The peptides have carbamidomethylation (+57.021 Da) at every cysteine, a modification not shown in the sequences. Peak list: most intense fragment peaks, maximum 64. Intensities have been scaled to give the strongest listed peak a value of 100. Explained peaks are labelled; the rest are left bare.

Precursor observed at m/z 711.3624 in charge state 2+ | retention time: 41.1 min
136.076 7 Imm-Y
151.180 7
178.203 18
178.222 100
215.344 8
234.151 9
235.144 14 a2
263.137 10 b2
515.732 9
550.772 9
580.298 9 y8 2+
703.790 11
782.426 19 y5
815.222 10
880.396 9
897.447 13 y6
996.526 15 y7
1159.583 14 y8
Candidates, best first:
1. VYYVDHVEK[GG]R - very likely
Chemical formula: C64H96N18O19 | Calculated monoisotopic mass: 1420.7099 Da | Share of listed intensity explained: 35% | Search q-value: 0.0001 | Organism: Homo sapiens | Measured neutral mass: 1420.710 Da

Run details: Taxonomy: Homo sapiens. Sample conditions: strain: HEK293T; material: cells; genotype: mysterin RING finger and RZ finger mutant (H4014N/H4509A) overexpression; extract: K-ε-GG ubiquitin remnant peptide enrichment. Digestion protease: trypsin. Instrument: Orbitrap Fusion Lumos (fragmentation by HCD).